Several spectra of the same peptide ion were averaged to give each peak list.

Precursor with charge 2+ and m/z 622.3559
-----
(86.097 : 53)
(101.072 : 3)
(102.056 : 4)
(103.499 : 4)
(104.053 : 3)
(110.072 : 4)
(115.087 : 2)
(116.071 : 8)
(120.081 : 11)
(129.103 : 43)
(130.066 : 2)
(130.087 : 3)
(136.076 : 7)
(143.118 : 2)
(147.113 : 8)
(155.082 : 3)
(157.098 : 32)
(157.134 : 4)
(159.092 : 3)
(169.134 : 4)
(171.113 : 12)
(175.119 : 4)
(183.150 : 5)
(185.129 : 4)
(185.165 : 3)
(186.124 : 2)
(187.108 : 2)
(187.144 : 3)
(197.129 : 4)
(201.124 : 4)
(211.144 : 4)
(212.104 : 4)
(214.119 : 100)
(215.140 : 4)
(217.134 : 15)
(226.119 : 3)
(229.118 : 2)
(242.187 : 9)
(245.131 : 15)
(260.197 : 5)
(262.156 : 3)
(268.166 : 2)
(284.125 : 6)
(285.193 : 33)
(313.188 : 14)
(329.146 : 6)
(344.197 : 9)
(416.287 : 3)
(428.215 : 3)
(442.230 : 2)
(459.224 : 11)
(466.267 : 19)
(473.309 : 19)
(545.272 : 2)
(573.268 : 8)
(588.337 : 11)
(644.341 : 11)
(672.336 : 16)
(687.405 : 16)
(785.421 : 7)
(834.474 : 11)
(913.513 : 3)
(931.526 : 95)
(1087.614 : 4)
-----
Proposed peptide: [Carbamyl]-IGVPFVDGGVIK
Estimated confidence: secure, 99%
Next best: n/a
PTMs: carbamylation on the N-terminus
Formula: C58H94N14O16
Monoisotopic mass: 1242.6972 Da
Intensity explained: 79%
Bond coverage: 10 of 11
Source protein: Large ribosomal subunit protein bL21 (rplU, P0AG48)
Protein positions: 49-60
Residues the ladder does not order: G9-V10
Explained peaks: [(214.119, "b2"), (931.526, "y9"), (86.097, "immonium L/I"), (129.103, "a1"), (285.193, "a3"), (157.098, "b1"), (466.267, "y9 2+"), (473.309, "y5"), (687.405, "y7"), (245.131, "int PF"), (217.134, "int PF-CO"), (313.188, "b3"), (834.474, "y8"), (120.081, "immonium F"), (588.337, "y6"), (459.224, "int PFVD"), (344.197, "int VPF"), (242.187, "y2-H2O"), (573.268, "int PFVDGG"), (147.113, "y1"), (329.146, "int VDGG"), (260.197, "y2"), (169.134, "int VP-CO"), (1087.614, "y11"), (197.129, "int VP"), (130.087, "y1-NH3"), (416.287, "y4"), (913.513, "y9-H2O"), (186.124, "a2")]

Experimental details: The sample analysed here came from Escherichia coli. The data were collected using HCD fragmentation.